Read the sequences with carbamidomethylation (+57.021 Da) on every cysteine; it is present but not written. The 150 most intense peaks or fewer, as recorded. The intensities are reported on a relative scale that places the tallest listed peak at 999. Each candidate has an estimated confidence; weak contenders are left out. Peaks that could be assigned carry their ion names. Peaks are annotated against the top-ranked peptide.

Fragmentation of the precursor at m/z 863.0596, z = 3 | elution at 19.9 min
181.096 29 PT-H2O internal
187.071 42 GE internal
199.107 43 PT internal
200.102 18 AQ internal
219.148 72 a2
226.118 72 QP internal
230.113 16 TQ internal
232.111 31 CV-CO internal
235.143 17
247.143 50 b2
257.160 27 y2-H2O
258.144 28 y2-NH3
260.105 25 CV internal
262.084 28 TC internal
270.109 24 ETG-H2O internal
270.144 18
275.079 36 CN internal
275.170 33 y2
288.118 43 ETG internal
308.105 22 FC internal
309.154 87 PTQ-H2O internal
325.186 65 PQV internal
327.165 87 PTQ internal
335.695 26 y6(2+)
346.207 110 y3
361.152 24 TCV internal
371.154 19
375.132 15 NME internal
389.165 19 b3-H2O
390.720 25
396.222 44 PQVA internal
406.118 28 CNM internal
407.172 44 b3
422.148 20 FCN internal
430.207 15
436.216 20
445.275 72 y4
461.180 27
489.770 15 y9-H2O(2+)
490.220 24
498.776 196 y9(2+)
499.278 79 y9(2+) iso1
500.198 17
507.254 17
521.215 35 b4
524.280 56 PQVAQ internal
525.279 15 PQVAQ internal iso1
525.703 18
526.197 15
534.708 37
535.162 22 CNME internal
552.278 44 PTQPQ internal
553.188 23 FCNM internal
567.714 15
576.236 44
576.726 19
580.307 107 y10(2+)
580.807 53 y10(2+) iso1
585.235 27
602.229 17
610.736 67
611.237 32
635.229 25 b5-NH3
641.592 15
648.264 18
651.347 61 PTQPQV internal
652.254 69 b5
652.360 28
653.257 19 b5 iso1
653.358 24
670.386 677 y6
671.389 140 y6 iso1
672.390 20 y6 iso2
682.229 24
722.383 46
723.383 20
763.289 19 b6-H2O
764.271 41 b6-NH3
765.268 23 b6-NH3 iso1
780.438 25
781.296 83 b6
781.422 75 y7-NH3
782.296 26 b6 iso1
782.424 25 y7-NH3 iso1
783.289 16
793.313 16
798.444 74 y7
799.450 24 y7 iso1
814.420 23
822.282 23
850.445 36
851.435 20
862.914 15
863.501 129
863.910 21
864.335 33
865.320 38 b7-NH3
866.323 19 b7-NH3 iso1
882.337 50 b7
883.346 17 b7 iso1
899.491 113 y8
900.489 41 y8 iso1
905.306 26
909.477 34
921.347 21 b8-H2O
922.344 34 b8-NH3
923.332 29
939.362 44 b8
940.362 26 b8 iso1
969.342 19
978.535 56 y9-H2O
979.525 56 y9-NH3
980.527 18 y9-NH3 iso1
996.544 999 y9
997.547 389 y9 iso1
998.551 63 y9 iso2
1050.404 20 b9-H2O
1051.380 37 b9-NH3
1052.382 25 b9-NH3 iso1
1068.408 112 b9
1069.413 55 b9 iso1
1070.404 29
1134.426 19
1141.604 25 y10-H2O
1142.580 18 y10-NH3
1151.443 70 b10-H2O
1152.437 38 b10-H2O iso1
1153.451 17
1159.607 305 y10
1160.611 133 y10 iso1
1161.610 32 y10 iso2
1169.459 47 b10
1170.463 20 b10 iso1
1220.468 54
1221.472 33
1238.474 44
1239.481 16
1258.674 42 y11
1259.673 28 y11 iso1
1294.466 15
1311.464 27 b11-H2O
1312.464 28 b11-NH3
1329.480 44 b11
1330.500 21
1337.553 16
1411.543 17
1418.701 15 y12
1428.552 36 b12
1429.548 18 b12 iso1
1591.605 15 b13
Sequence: VFCNMETGETCVYPTQPQVAQK
Confidence: confident, 99%
Runners-up: none in contention
PTMs: only the fixed ones; Calculated monoisotopic mass: 2586.1553 Da; Precursor neutral mass: 2586.157 Da; Stretches of unproven order: V1-F2, P17-Q18, Q21-K22

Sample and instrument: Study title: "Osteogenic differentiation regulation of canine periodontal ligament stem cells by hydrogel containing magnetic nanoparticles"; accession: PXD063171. Source species: Canis lupus lupus. Experimental condition: material: periodontal ligament stem cells. Enzyme: trypsin. Data acquired on Q Exactive.